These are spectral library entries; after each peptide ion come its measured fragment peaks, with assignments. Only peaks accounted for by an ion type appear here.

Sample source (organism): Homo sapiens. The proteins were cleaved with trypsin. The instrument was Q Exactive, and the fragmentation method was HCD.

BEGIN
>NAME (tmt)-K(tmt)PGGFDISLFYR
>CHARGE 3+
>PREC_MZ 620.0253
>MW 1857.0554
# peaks
mass:1271.642, rel:387, id:y11
mass:1175.588, rel:66, id:y10 13C
mass:1174.590, rel:65, id:y10
mass:913.485, rel:40, id:y7
mass:798.450, rel:279, id:y6
mass:687.411, rel:69, id:b9++
mass:685.364, rel:107, id:y5
mass:678.409, rel:84, id:b9-H2O++
mass:630.871, rel:249, id:b8++
mass:621.864, rel:183, id:b8-H2O++
mass:598.336, rel:49, id:y4
mass:587.427, rel:117, id:b1
mass:587.354, rel:133, id:b7++
mass:559.433, rel:60, id:a1
mass:530.813, rel:620, id:b6++
mass:485.250, rel:65, id:y3
mass:474.198, rel:121, id:int PGGFD
mass:473.299, rel:52, id:b5++
mass:468.225, rel:49, id:y3-NH3
mass:399.766, rel:55, id:b4++
mass:338.182, rel:24, id:y2
mass:321.156, rel:102, id:y2-NH3
mass:294.218, rel:101, id:b1++
mass:230.170, rel:999, id:cleaved tag
mass:212.103, rel:21, id:int PGG
mass:175.119, rel:259, id:y1
mass:158.092, rel:75, id:y1-NH3
mass:136.076, rel:185, id:immonium Y
mass:120.081, rel:338, id:immonium F
END
Assignment confidence: 0.99

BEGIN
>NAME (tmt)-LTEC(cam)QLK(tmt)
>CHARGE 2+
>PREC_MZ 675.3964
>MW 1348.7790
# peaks
mass:1007.538, rel:114, id:y6
mass:974.522, rel:92, id:b6
mass:906.492, rel:25, id:y5
mass:861.433, rel:79, id:b5
mass:833.439, rel:81, id:a5
mass:777.447, rel:35, id:y4
mass:733.375, rel:69, id:b4
mass:617.419, rel:25, id:y3
mass:573.344, rel:87, id:b3
mass:545.352, rel:20, id:a3
mass:489.360, rel:85, id:y2
mass:444.301, rel:169, id:b2
mass:416.307, rel:35, id:a2
mass:376.276, rel:401, id:y1
mass:343.254, rel:264, id:b1
mass:315.259, rel:181, id:a1
mass:230.170, rel:999, id:cleaved tag
mass:133.043, rel:19, id:immonium C(cam)
END
Assignment confidence: 0.99

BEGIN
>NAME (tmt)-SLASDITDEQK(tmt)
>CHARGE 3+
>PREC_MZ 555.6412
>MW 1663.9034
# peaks
mass:1032.543, rel:34, id:b8
mass:849.457, rel:60, id:y5
mass:831.446, rel:11, id:y5-H2O
mass:816.467, rel:72, id:b6
mass:748.404, rel:104, id:y4
mass:703.382, rel:999, id:b5
mass:685.372, rel:39, id:b5-H2O
mass:633.378, rel:139, id:y3
mass:616.352, rel:13, id:y3-NH3
mass:615.366, rel:65, id:y3-H2O
mass:588.356, rel:113, id:b4
mass:570.345, rel:74, id:b4-H2O
mass:504.334, rel:250, id:y2
mass:501.323, rel:172, id:b3
mass:487.307, rel:168, id:y2-NH3
mass:486.324, rel:14, id:y2-H2O
mass:473.329, rel:33, id:a3
mass:430.287, rel:174, id:b2
mass:402.291, rel:35, id:a2
mass:376.275, rel:588, id:y1
mass:346.126, rel:12, id:int TDE
mass:317.203, rel:102, id:b1
mass:289.207, rel:19, id:a1
mass:245.077, rel:53, id:int DE
mass:244.157, rel:15, id:y2-NH3++
mass:230.170, rel:526, id:cleaved tag
mass:217.082, rel:95, id:int TD
mass:189.087, rel:14, id:int TD-CO
END
Assignment confidence: 0.99